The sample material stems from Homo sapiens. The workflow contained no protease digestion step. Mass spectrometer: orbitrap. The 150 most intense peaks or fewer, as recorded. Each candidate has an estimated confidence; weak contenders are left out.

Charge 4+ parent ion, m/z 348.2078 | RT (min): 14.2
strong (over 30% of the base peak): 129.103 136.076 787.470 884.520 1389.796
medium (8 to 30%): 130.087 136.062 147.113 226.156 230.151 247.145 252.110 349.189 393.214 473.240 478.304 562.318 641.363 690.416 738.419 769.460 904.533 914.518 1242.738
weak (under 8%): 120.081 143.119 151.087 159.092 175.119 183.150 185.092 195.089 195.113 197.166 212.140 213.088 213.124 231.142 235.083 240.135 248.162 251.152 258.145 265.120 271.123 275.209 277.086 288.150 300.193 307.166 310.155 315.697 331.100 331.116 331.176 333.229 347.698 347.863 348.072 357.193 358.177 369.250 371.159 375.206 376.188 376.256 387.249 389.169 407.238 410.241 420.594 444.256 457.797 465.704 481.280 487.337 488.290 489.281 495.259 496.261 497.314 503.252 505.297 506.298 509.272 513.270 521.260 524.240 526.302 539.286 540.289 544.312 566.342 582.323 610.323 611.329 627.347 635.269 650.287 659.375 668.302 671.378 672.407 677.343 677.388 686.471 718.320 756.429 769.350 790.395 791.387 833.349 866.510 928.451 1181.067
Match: KTYIPPKGETKK
P(correct): 99%
Lower-ranked matches: none
PTMs: none
Elemental formula: C64H108N16O18
Calculated monoisotopic mass: 1388.8028 Da
Mass error: -0.5 ppm
Intensity explained: 54%
Bonds covered: 10 of 11
Neutral mass: 1388.802 Da
Fragment matches:
  147.11 y1
  275.21 y2
  376.26 y3
  505.30 y4
  562.32 y5
  690.42 y6
  787.47 y7
  884.52 y8
  230.15 b2
  393.21 b3
  506.30 b4
  129.10 y1-H2O
  130.09 y1-NH3
  544.31 y5-H2O
  672.41 y6-H2O
  769.46 y7-H2O
  866.51 y8-H2O
  212.14 b2-H2O
  213.12 b2-NH3
  375.21 b3-H2O
  376.19 b3-NH3
  488.29 b4-H2O
  478.30 a4
  509.27 internal PPKGE
  513.27 internal PKGET
  610.32 internal PPKGET
  641.36 internal PKGETK
  136.08 immonium Y
  611.33 internal PPKGET isotope